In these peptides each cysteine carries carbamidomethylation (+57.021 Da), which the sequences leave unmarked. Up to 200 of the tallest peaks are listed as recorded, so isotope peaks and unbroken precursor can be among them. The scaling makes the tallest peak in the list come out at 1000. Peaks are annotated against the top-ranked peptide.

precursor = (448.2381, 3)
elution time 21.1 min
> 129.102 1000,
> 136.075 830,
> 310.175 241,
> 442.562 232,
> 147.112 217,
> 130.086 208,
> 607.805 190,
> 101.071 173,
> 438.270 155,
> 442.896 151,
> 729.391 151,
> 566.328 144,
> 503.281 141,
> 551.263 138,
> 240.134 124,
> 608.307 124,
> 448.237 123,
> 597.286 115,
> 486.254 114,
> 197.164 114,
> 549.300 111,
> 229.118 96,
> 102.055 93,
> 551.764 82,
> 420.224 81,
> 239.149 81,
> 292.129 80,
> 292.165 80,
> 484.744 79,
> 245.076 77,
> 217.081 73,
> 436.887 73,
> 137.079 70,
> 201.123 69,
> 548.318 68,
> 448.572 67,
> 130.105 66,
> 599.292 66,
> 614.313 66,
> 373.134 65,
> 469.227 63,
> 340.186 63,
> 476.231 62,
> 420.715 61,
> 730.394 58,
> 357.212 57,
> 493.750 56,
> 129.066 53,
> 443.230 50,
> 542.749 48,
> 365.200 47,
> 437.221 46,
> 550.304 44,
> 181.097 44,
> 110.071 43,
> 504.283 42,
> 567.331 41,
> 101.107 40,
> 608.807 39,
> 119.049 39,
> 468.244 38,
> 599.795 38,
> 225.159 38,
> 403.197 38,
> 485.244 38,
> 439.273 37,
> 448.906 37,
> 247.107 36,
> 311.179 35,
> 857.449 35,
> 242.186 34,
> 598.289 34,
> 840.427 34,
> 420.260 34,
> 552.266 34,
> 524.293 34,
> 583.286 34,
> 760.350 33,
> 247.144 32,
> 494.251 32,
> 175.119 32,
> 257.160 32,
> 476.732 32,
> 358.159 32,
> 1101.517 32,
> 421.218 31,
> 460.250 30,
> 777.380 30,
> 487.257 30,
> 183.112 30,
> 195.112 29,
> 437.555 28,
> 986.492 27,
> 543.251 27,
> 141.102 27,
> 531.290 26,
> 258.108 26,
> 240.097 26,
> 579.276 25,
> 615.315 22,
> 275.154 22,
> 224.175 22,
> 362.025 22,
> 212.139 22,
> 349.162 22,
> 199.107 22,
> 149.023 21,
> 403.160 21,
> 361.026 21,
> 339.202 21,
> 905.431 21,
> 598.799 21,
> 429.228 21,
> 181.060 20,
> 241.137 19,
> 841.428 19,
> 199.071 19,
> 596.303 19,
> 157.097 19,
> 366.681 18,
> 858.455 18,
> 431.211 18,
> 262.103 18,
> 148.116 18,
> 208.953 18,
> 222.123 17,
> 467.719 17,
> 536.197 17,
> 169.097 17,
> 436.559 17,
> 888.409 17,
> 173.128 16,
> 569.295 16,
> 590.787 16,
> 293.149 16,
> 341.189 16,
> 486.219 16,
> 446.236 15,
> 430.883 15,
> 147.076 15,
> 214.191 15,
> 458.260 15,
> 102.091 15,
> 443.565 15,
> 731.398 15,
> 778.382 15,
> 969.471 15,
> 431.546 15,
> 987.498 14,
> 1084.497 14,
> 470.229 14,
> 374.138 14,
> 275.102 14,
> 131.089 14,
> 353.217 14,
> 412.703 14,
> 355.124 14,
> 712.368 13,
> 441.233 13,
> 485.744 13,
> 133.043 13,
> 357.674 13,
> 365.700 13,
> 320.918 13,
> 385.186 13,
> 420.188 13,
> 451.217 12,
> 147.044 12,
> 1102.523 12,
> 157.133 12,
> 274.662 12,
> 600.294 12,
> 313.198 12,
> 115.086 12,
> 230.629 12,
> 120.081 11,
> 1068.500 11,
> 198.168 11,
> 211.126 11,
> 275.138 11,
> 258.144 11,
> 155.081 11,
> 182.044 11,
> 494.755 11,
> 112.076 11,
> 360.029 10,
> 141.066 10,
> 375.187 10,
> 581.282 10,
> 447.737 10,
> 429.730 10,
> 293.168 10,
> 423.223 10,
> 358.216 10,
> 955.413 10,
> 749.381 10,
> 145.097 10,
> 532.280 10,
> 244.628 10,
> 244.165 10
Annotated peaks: 129.102 y1-H2O; 136.075 Y immonium; 310.175 y2; 442.562 prec-NH3³⁺; 147.112 y1; 130.086 y1-NH3; 607.805 y9²⁺; 101.071 Q immonium; 438.270 y3; 442.896 prec-NH3³⁺ iso1; 729.391 y5; 566.328 y4; 551.263 y8²⁺; 608.307 y9²⁺ iso1; 448.237 prec³⁺; 597.286 b5-NH3; 486.254 b4; 549.300 y4-NH3; 229.118 int. LD; 102.055 E immonium; 551.764 y8²⁺ iso1; 420.224 int. YQK; 292.129 int. QY; 292.165 y2-H2O; 484.744 y7-H2O²⁺; 245.076 int. DE; 217.081 int. DE-CO; 137.079 Y immonium iso1; 201.123 int. LD-CO; 548.318 y4-H2O; 448.572 prec³⁺ iso1; 130.105 y1-H2O iso1; 599.292 y9-NH3²⁺; 614.313 b5; 373.134 int. DEQ; 469.227 b4-NH3; 340.186 b3-NH3; 420.715 y6-NH3²⁺; 730.394 y5 iso1; 357.212 b3; 493.750 y7²⁺; 443.230 prec-NH3³⁺ iso2; 542.749 y8-NH3²⁺; 365.200 y5²⁺; 550.304 y4-NH3 iso1; 567.331 y4 iso1; 101.107 a1; 608.807 y9²⁺ iso2; 468.244 b4-H2O; 599.795 y9-NH3²⁺ iso1; 225.159 b2-NH3; 485.244 y7-H2O²⁺ iso1; 439.273 y3 iso1; 448.906 prec³⁺ iso2; 311.179 y2 iso1; 857.449 y6; 242.186 b2; 598.289 b5-NH3 iso1; 840.427 y6-NH3; 420.260 y3-H2O; 552.266 y8²⁺ iso2; 583.286 int. YQKY; 760.350 b6-NH3; 494.251 y7²⁺ iso1; 257.160 int. QK; 358.159 int. LDE; 1101.517 y8; 421.218 y6-NH3²⁺ iso1; 777.380 b6; 487.257 b4 iso1; 986.492 y7; 543.251 y8-NH3²⁺ iso1; 258.108 int. EQ; 240.097 int. EQ-H2O; 615.315 b5 iso1; 275.154 y4-NH3²⁺; 224.175 b2-H2O; 339.202 b3-H2O; 905.431 b7; 598.799 b9²⁺; 429.228 y6²⁺; 841.428 y6-NH3 iso1; 596.303 b5-H2O; 858.455 y6 iso1; 148.116 y1 iso1; 536.197 int. DEQY; 888.409 b7-NH3; 293.149 y2-NH3; 341.189 b3-NH3 iso1; 486.219 int. LDEQ; 147.076 y2-NH3²⁺; 214.191 a2; 458.260 a4; 443.565 prec-NH3³⁺ iso3; 731.398 y5 iso2; 778.382 b6 iso1; 969.471 y7-NH3; 987.498 y7 iso1; 1084.497 y8-NH3; 470.229 b4-NH3 iso1; 374.138 int. DEQ iso1; 131.089 y1-NH3 iso1; 355.124 int. DEQ-H2O; 712.368 y5-NH3; 485.744 y7-H2O²⁺ iso2; 365.700 y5²⁺ iso1; 420.188 int. QYQ; 1102.523 y8 iso1; 600.294 y9-NH3²⁺ iso2; 211.126 y3-NH3²⁺; 494.755 y7²⁺ iso2; 429.730 y6²⁺ iso1; 293.168 y2-H2O iso1; 358.216 b3 iso1; 749.381 a6
Assignment: KLDEQYQKYK (0.99)
Mods: none; Theoretical neutral mass: 1341.6929 Da; Precursor error: -0.3 ppm; Share of listed intensity explained: 79%; Backbone bonds with an ion: 9 of 9; Protein's organism: Homo sapiens; Neutral mass: 1341.692 Da

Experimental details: Material from Homo sapiens was analysed. Sample conditions: method: strong cation exchange fractionation; extract: strong cation exchange peptide fraction; fraction: SCX fraction 5. Peptides were generated by digestion with trypsin. The fragments were produced by HCD.